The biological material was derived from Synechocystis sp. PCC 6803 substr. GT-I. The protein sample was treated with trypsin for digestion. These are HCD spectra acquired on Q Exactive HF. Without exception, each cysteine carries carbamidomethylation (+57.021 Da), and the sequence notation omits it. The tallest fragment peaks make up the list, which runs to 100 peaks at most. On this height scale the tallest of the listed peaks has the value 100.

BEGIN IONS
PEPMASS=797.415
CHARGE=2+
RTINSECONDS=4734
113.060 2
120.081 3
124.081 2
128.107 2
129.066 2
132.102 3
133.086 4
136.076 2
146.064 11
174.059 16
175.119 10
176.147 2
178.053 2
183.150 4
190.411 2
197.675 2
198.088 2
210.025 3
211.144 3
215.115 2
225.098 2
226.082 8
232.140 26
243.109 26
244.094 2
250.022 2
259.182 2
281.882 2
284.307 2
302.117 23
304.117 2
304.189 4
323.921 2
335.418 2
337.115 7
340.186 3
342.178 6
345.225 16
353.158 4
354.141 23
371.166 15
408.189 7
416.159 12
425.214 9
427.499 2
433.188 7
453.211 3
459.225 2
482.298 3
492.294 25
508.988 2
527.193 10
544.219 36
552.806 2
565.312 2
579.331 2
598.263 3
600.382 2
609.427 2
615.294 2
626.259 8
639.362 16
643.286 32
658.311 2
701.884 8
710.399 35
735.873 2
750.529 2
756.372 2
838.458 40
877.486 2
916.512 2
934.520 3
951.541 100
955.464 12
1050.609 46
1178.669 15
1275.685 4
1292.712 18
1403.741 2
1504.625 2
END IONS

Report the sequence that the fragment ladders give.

Precursor m/z = 797.415, charge = 2+, neutral mass = 1592.815 Da.

Take water plus a proton (19.018) as the start and read the y series from the C-terminus:
y1 175.119: +156.101 = R
y2 232.140: +57.021 = G
y3 345.225: +113.085 = L/I
y4 492.294: +147.069 = F
y5 639.362: +147.068 = F
y6 710.399: +71.037 = A
y7 838.458: +128.059 = Q
y8 951.541: +113.083 = L/I
y9 1050.609: +99.068 = V
y10 1178.669: +128.060 = Q
y11 1292.712: +114.043 = N
The gap from the last y ion to the whole peptide (MH+) is 301.11, which corresponds to maybe D + W; order not shown

b series read N-terminus first; origin at a proton (1.007):
b1 174.059: +173.052 = M with the terminal +42.01
b2 302.117: +128.058 = Q
b3 416.159: +114.042 = N
b4 544.219: +128.060 = Q
b5 643.286: +99.067 = V
b6 756.372: +113.086 = L/I
b8 955.464: +199.092 = maybe A + Q; order not shown

Match: [Acetyl]-MQNQVLQAFFLGR, calculated mass 1592.813 Da. Caveat: nothing in these steps tells L from I.

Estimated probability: 0.99
Labelled peaks:
- imm. F, 120.081
- a1, 146.064
- b1, 174.059
- y1, 175.119
- y2-NH3, 215.115
- y2, 232.140
- QN internal, 243.109
- b2, 302.117
- NQV internal, 342.178
- y3, 345.225
- QNQ internal, 371.166
- b3, 416.159
- y4, 492.294
- b4-NH3, 527.193
- b4, 544.219
- a5, 615.294
- b5-NH3, 626.259
- y5, 639.362
- b5, 643.286
- y6, 710.399
- b6, 756.372
- y7, 838.458
- y8-NH3, 934.520
- y8, 951.541
- b8, 955.464
- y9, 1050.609
- y10, 1178.669
- y11-NH3, 1275.685
- y11, 1292.712
- y12-NH3, 1403.741